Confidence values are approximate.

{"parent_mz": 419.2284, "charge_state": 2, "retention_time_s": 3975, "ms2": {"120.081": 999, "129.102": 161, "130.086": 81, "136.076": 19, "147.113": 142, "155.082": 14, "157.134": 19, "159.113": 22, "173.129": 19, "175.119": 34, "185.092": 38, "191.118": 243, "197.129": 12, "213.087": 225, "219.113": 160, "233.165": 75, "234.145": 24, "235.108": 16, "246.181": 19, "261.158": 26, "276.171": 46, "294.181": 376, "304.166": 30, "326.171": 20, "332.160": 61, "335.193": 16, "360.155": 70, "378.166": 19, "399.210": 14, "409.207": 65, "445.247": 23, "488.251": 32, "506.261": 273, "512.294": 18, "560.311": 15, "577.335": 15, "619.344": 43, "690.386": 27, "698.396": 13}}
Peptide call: FAIPDFK (firm)
Molecular formula: C42H60N8O10; Calculated mass: 836.4432 Da; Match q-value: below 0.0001; Source protein: V-type proton ATPase subunit C 2 (Atp6v1c2, Q99L60); Residues: 37-43; Organism: Mus musculus; Stretches of unproven order: none
Marked peaks:
147.113  y1 +K
294.181  y2 +F
409.207  y3 +D
506.261  y4 +P
619.344  y5 +I
690.386  y6 +A
219.113  b2 +FA
129.102  y1-18
130.086  y1-17
276.171  y2-18
488.251  y4-18
191.118  a2
185.092  int(PD-28)
213.087  int(PD)
326.171  int(IPD)
360.155  int(PDF)
120.081  Imm-F

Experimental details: The sample is from Mus musculus. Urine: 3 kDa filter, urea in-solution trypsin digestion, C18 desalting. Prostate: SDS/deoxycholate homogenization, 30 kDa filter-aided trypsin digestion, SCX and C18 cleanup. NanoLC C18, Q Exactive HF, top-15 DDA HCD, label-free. Proteolysis: trypsin. Ions fragmented via HCD.